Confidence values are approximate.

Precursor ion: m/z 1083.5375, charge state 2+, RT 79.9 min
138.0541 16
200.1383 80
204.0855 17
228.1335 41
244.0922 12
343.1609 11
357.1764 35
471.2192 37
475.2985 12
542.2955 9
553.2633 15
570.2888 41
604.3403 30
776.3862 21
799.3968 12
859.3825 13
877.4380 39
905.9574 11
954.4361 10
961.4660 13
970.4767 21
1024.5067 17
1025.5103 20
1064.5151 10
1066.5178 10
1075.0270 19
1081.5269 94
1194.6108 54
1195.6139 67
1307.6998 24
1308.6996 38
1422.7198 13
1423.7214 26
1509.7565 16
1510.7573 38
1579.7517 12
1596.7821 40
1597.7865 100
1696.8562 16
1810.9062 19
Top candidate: NIENVSSDILGFTGDEATRK (secure)
PTMs: none
Molecular formula: C91H148N26O35
Monoisotopic mass: 2165.0600 Da
Share of listed intensity explained: 73%
Bond coverage: 14 of 19
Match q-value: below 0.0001
Observed mass: 2165.060 Da
Order not shown by the fragments: N1-I2, G14-D15, A17-K20
Peak annotations:
138.0541 16 unassigned
200.1383 80 a2
204.0855 17 unassigned
228.1335 41 b2
244.0922 12 int(EN)
343.1609 11 int(ENV)
357.1764 35 b3
471.2192 37 b4
475.2985 12 y4
542.2955 9 a5
553.2633 15 b5-NH3
570.2888 41 b5
604.3403 30 y5
776.3862 21 y7
799.3968 12 unassigned
859.3825 13 b8
877.4380 39 y8
905.9574 11 unassigned
954.4361 10 unassigned
961.4660 13 y18-NH3^2+
970.4767 21 unassigned
1024.5067 17 y9
1025.5103 20 y9 M+1
1064.5151 10 unassigned
1066.5178 10 unassigned
1075.0270 19 precursor-NH3^2+
1081.5269 94 y10
1194.6108 54 y11
1195.6139 67 y11 M+1
1307.6998 24 y12
1308.6996 38 y12 M+1
1422.7198 13 y13
1423.7214 26 unassigned
1509.7565 16 y14
1510.7573 38 unassigned
1579.7517 12 y15-NH3
1596.7821 40 y15
1597.7865 100 unassigned
1696.8562 16 unassigned
1810.9062 19 unassigned

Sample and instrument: Sample: Lathyrus oleraceus. The sample: material: chloroplast membrane fraction; extract: sucrose gradient membrane fraction, in-gel tryptic digest. Proteins were digested with trypsin. MS/MS acquired on Orbitrap Eclipse.